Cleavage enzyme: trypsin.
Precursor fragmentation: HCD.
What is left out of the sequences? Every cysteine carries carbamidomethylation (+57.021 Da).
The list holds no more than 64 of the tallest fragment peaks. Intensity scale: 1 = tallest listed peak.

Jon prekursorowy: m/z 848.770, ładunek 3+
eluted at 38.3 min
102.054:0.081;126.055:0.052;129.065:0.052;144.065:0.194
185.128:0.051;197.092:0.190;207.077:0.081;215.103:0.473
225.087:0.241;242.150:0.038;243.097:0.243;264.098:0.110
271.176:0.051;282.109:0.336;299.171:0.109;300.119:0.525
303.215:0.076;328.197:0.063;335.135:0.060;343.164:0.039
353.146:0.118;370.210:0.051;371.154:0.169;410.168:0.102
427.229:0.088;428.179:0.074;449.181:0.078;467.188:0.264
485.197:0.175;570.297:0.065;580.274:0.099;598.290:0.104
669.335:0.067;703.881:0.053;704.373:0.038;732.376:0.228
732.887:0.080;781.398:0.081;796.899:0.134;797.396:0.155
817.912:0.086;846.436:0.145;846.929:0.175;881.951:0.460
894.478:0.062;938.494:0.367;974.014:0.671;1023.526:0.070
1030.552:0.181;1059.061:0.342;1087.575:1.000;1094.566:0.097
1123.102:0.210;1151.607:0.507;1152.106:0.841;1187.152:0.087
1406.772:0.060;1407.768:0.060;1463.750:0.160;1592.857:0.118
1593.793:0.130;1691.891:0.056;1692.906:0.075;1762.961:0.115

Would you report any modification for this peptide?
The answer is yes: acetylation on the N-terminus.

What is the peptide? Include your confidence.
[+42.0106]-EAGAGGLAIAVEGPSKAEISFEDRK
Chance of being right: 0.99

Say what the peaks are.
102.054 [Imm-E] | 129.065 [internal-AG] | 144.065 [a1] | 185.128 [internal-LA] | 215.103 [a2] | 225.087 [b2-H2O] | 242.150 [internal-GLA] | 243.097 [b2] | 282.109 [b3-H2O] | 299.171 [internal-AGGL] | 300.119 [b3] | 303.215 [y2] | 343.164 [a4] | 353.146 [b4-H2O] | 370.210 [internal-GPSK] | 371.154 [b4] | 410.168 [b5-H2O] | 428.179 [b5] | 467.188 [b6-H2O] | 485.197 [b6] | 580.274 [b7-H2O] | 598.290 [b7] | 703.881 [y12^2] | 732.376 [y13^2] | 781.398 [y6] | 796.899 [y14^2] | 797.396 [y14^2 M+1] | 846.436 [y15^2] | 881.951 [y16^2] | 894.478 [y7] | 938.494 [y17^2] | 974.014 [y18^2] | 1023.526 [y8] | 1030.552 [y19^2] | 1059.061 [y20^2] | 1087.575 [y21^2] | 1094.566 [y9] | 1123.102 [y22^2] | 1151.607 [y23^2] | 1152.106 [y23^2 M+1] | 1463.750 [y13] | 1691.891 [y15] | 1692.906 [y15 M+1]

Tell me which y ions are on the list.
y2, y6, y7, y8, y9, y12, y13, y14, y15, y16, y17, y18, y19, y20, y21, y22 and y23.